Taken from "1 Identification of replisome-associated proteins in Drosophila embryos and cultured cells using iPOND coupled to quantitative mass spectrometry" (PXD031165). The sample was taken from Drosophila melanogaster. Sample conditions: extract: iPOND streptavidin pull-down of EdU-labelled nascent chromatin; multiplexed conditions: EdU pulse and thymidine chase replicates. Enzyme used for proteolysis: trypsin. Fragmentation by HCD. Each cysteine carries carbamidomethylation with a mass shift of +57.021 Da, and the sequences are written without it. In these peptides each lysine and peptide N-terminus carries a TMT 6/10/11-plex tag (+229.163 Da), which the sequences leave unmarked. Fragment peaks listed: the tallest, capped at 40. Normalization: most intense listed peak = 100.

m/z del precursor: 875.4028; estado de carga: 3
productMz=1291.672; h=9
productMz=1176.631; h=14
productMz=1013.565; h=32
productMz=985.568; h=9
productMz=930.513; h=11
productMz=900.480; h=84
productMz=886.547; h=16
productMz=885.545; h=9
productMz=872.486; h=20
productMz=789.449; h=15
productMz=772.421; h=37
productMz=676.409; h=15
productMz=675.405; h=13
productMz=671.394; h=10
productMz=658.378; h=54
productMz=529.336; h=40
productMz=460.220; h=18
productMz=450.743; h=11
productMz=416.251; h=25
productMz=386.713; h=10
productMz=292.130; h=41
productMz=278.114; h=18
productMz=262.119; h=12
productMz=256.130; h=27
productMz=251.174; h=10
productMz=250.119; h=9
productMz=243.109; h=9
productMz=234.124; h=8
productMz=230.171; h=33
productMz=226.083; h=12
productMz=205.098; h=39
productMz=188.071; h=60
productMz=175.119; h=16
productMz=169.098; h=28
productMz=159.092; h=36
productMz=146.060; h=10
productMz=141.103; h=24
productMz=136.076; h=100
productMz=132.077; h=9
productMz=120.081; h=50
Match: WLENQLYNFNYESSM(ox)PASW
Match probability: 99%
PTMs: oxidation on M15
Share of listed intensity explained: 76%
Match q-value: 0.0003
Taxon: Drosophila melanogaster
Observed mass: 2623.187 Da
Peptide ends: one end was not made by the enzyme
Identified fragments:
205.098 → y1
292.130 → y2
460.220 → y4
416.251 → b1
529.336 → b2
658.378 → b3
772.421 → b4
900.480 → b5
1013.565 → b6
1176.631 → b7
872.486 → a5
985.568 → a6
141.103 → internal PA-CO
169.098 → internal PA
234.124 → internal NF-CO
243.109 → internal NQ
250.119 → internal YN-CO
256.130 → internal PAS
262.119 → internal NF
278.114 → internal YN
120.081 → imm F
136.076 → imm Y
159.092 → imm W
230.171 → whole tag